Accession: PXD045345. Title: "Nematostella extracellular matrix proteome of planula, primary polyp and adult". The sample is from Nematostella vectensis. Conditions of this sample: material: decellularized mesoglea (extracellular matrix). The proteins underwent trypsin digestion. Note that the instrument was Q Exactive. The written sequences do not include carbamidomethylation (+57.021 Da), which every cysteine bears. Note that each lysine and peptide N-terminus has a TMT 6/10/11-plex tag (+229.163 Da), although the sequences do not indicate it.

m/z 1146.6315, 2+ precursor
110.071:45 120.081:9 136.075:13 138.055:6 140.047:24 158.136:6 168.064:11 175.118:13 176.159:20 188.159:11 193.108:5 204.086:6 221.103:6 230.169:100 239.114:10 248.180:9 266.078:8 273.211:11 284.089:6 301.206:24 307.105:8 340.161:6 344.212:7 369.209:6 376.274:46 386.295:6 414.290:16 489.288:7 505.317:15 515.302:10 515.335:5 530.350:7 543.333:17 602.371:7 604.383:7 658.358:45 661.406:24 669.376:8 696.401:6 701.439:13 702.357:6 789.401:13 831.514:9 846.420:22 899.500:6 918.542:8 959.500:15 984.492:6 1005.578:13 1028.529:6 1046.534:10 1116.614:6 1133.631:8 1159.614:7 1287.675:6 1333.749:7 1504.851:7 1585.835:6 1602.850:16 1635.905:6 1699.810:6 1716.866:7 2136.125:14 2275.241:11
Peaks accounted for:
y1 +K: 376.27
y2 +E: 505.32
y3 +V: 604.38
y4 +G: 661.41
y6 +GI: 831.51
y7 +S: 918.54
y8 +S: 1005.58
y9 +Q: 1133.63
y11 +SI: 1333.75
b1 +A: 301.21
b2 +L: 414.29
b3 +E: 543.33
b4 +D: 658.36
b5 +M: 789.40
b6 +G: 846.42
b7 +I: 959.50
b8 +S: 1046.53
b9 +I: 1159.61
b10 +Q: 1287.68
y9-NH3: 1116.61
b8-H2O: 1028.53
a1: 273.21
a2: 386.30
a3: 515.34
cleaved tag: 230.17
Possible identities:
#1 ALEDMGISIQSSGIGVEK [99%]
Mods: only the fixed ones; Calculated monoisotopic mass: 2291.2448 Da; Share of listed intensity explained: 54%; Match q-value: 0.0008; From protein: Kinesin motor domain-containing protein (NEMVEDRAFT_v1g168976, A7SCK0); Position in protein: 436-453; Observed mass: 2291.248 Da; Stretches of unproven order: G13-I14